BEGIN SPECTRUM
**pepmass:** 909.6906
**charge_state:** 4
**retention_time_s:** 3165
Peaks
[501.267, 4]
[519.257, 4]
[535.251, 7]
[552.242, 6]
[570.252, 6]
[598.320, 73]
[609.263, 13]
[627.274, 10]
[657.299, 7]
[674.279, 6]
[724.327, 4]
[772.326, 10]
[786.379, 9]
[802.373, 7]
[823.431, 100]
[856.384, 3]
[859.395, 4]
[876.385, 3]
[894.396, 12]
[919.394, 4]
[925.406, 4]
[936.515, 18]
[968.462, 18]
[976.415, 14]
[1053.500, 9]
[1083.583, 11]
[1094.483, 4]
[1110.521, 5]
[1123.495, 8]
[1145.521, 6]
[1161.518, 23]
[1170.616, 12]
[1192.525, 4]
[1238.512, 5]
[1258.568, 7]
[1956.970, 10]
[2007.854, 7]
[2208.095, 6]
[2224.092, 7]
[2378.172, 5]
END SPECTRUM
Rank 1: TGDAGPAGPP[+15.9949]GPP[+15.9949]GPPGPP[+15.9949]GPPSGGYDLSFLPQPPQEK
Confidence: 20%
Other candidates: TGDAGPAGPP[+15.9949]GPP[+15.9949]GPP[+15.9949]GPPGPPSGGYDLSFLPQPPQEK (20%)
Too few site-determining ions to place the modification firmly.
Observed mass: 3634.733 Da
Fragment matches for the leading candidate: y7 = 823.431, y5 = 598.320, b14 = 1161.518, y8 = 936.515, b8-18 = 609.263, y10 = 1170.616, b11 = 894.396, y9 = 1083.583, y18 = 1956.970, b8 = 627.274, b15 = 1258.568, y21 = 2224.092, internal PP[+15.9949]GPP[+15.9949]G = 535.251, b7 = 570.252, b7-18 = 552.242, y23 = 2378.172, internal PP[+15.9949]GPPG = 519.257, y4 = 501.267, b9 = 724.327, b11-18 = 876.385

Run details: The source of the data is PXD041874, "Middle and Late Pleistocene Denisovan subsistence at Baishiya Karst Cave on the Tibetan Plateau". Palaeoproteomic (ZooMS and shotgun LC-MS/MS) study of the Pleistocene faunal assemblage from a cave on the Tibetan Plateau, used to identify animal taxa and a hominin rib and to study Denisovan subsistence. Modern reference bones of mammal species living in or around the Tibetan Plateau were analysed by LC-MS/MS to build a collagen peptide reference database for taxonomic identification. The sample: material: bone; setting: modern reference specimen. Digestion: trypsin. What were the spectra measured on? Orbitrap Exploris 480.